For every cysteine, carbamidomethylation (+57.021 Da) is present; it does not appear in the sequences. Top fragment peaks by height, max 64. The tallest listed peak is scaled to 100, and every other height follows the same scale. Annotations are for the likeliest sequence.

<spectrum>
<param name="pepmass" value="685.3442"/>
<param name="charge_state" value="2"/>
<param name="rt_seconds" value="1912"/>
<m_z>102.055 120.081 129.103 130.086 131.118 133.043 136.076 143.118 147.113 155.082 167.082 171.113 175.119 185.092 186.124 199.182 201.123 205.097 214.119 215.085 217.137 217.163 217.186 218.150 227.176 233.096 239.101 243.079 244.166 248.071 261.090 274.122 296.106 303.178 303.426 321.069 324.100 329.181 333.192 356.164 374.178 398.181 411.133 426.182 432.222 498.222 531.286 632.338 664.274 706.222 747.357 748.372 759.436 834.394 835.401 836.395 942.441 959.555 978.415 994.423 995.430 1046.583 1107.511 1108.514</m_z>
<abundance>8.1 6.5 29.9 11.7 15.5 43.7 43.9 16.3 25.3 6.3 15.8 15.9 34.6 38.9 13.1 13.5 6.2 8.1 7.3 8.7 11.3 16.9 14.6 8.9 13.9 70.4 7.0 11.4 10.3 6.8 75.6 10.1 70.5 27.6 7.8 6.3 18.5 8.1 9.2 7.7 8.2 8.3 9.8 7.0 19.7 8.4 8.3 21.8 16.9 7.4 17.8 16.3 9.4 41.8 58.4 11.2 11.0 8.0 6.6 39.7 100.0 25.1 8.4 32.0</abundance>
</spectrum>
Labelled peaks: 129.103 is y1-H2O, 130.086 is y1-NH3, 133.043 is a1, 136.076 is imm Y, 147.113 is y1, 201.123 is y2-NH3, 218.150 is y2, 296.106 is a2, 324.100 is b2, 411.133 is b3, 759.436 is y7, 959.555 is y9, 1046.583 is y10
Suggested sequence: CYSSIDKLNAAK
P(correct): 0.60
Measured neutral mass: 1368.674 Da

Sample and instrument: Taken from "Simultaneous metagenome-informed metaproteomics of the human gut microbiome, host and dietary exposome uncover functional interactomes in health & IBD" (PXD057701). The study's record names Homo sapiens and Mus musculus. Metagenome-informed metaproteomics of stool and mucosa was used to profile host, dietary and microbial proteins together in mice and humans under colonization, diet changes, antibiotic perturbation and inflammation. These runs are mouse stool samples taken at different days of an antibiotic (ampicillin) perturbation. Peptides were generated by digestion with trypsin. MS/MS fragmentation: HCD.